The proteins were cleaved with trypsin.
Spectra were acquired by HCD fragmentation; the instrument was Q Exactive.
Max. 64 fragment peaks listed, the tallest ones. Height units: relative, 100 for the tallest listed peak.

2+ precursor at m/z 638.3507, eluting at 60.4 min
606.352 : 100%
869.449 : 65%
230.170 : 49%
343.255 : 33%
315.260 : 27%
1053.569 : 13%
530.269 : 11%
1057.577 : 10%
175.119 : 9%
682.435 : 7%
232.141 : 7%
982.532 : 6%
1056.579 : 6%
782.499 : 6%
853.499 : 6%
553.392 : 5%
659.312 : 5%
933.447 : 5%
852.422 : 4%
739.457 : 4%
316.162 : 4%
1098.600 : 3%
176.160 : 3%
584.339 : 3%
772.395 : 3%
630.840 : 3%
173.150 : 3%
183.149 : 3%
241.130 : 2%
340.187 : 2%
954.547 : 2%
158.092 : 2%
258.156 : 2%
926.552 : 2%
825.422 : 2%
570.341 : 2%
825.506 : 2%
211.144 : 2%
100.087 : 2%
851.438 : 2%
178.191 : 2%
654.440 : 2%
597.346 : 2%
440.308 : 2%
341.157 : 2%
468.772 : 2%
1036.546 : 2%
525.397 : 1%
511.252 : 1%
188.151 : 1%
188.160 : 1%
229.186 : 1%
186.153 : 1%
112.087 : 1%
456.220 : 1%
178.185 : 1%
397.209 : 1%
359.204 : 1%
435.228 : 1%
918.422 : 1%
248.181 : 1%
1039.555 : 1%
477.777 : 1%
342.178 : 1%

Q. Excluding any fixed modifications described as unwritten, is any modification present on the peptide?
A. Yes, it is modified: a TMT 6/10/11-plex tag on the N-terminus and oxidation on M8.

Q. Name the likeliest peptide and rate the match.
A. (tmt)-LPLEGNTM(ox)R
ID confidence: 99%

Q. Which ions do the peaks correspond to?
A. 175.119 is y(1), 933.447 is y(8), 343.255 is b(1), 440.308 is b(2), 553.392 is b(3), 682.435 is b(4), 739.457 is b(5), 853.499 is b(6), 954.547 is b(7), 158.092 is y(1)-NH3, 258.156 is y(2)-CH4SO, 359.204 is y(3)-CH4SO, 530.269 is y(5)-CH4SO, 659.312 is y(6)-CH4SO, 772.395 is y(7)-CH4SO, 869.449 is y(8)-CH4SO, 315.260 is a(1), 525.397 is a(3), 654.440 is a(4), 825.506 is a(6), 926.552 is a(7), 606.352 is precursor-CH4SO++, 340.187 is int(PLE), 397.209 is int(PLEG), 511.252 is int(PLEGN), 112.087 is R-NH3 immonium, 230.170 is intact tag

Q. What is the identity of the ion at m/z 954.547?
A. m/z 954.547 corresponds to b(7), i.e. the first 7 residues (LPLEGNT), charge 1+.

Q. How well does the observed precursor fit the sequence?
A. By calculation the m/z is 638.3501, which means an error of +1.0 ppm.

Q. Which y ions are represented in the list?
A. y1 and y8.

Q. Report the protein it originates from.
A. Nidogen-1 (NID1, P14543), residues 957 to 965.